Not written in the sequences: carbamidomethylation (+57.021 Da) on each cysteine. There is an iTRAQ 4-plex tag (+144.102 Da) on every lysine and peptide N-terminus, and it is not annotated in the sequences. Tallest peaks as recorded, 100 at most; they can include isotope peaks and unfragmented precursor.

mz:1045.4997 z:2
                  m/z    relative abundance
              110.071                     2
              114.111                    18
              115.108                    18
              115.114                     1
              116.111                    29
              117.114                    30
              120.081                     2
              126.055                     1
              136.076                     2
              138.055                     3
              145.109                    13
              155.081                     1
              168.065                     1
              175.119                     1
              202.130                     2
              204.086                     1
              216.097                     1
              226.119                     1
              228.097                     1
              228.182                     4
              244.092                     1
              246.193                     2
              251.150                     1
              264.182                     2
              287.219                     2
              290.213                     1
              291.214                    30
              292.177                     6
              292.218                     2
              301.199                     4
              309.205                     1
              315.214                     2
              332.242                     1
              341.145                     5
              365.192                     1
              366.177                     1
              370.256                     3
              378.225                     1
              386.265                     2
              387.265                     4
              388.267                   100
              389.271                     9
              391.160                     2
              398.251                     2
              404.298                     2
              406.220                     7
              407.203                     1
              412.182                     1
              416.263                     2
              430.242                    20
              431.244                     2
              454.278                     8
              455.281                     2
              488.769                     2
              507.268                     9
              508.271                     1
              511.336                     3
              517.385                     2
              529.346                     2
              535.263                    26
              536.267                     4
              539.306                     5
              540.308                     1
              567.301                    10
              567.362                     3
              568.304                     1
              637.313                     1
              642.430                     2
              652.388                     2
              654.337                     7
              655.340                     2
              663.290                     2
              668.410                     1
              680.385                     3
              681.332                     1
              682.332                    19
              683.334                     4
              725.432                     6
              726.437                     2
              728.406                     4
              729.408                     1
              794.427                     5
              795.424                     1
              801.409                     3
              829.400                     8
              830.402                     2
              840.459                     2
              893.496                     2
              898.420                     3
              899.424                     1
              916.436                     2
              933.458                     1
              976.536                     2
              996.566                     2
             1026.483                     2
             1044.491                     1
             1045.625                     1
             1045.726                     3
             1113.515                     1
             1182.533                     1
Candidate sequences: {"FNEFFSQSCAPGADPK": "99%"}
PTMs: only the fixed ones | Matched intensity: 72% | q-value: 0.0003 | Protein: Lactotransferrin (Ltf, P08071) | Location: 501-516 | Precursor neutral mass: 2088.985 Da
Assignments: [(291.214, "y1"), (388.267, "y2"), (728.406, "y6"), (292.177, "b1"), (406.220, "b2"), (535.263, "b3"), (682.332, "b4"), (829.400, "b5"), (916.436, "b6"), (370.256, "y2-H2O"), (898.420, "b6-H2O"), (1026.483, "b7-H2O"), (1113.515, "b8-H2O"), (264.182, "a1"), (378.225, "a2"), (507.268, "a3"), (654.337, "a4"), (801.409, "a5"), (155.081, "internal PG"), (216.097, "internal SQ"), (226.119, "internal APG"), (244.092, "internal NE"), (341.145, "internal PGAD"), (391.160, "internal NEF"), (120.081, "Imm-F"), (145.109, "tag ion"), (114.111, "reporter ion"), (115.108, "reporter ion"), (115.114, "reporter ion"), (116.111, "reporter ion"), (117.114, "reporter ion"), (292.218, "y1 13C"), (389.271, "y2 13C"), (508.271, "a3 13C"), (536.267, "b3 13C"), (655.340, "a4 13C"), (683.334, "b4 13C"), (729.408, "y6 13C"), (830.402, "b5 13C"), (899.424, "b6-H2O 13C")]

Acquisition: Biological source: Mus musculus. Sample details: material: sperm; itraq mix: Cmtm4 knockout and wild type. enzyme=trypsin. The peptides were measured on Q Exactive.